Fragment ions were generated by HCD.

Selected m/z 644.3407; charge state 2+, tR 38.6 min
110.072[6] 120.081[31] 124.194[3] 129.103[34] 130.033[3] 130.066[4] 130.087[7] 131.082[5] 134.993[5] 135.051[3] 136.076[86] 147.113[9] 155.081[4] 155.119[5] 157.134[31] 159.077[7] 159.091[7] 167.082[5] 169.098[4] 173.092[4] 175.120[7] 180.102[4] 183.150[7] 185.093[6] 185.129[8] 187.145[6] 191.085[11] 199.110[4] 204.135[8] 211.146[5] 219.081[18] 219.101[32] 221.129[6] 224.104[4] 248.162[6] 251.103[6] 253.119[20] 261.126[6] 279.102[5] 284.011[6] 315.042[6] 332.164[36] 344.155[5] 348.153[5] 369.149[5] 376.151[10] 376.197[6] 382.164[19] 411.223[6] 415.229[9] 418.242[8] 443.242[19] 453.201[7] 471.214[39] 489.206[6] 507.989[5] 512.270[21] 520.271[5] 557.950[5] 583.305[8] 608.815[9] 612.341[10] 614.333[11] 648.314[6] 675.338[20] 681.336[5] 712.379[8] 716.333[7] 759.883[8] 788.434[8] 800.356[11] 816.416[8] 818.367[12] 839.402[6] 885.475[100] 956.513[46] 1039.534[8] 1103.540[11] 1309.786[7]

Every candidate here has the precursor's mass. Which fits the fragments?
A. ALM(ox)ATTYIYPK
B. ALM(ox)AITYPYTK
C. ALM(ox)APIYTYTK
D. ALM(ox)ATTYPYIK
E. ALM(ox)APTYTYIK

Answer: C (ALM(ox)APIYTYTK). The b and y ions that match come to 8 for A, 10 for B, 12 for C, 8 for D and 9 for E.

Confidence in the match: 99%
Labelled peaks: [(147.113, "y1 +K"), (248.162, "y2 +T"), (411.223, "y3 +Y"), (512.270, "y4 +T"), (675.338, "y5 +Y"), (885.475, "y7 +PI"), (443.242, "y7++"), (956.513, "y8 +A"), (1103.540, "y9 +M(ox)"), (608.815, "y10++ +L"), (185.129, "b2 +AL"), (332.164, "b3 +M(ox)"), (129.103, "y1-H2O"), (130.087, "y1-NH3"), (157.134, "a2"), (612.341, "p-CH4SO++"), (169.098, "internal AP"), (183.150, "internal PI-CO"), (191.085, "internal M(ox)A-CO"), (211.146, "internal PI"), (219.081, "internal M(ox)A"), (261.126, "internal LM(ox)"), (136.076, "Imm-Y")]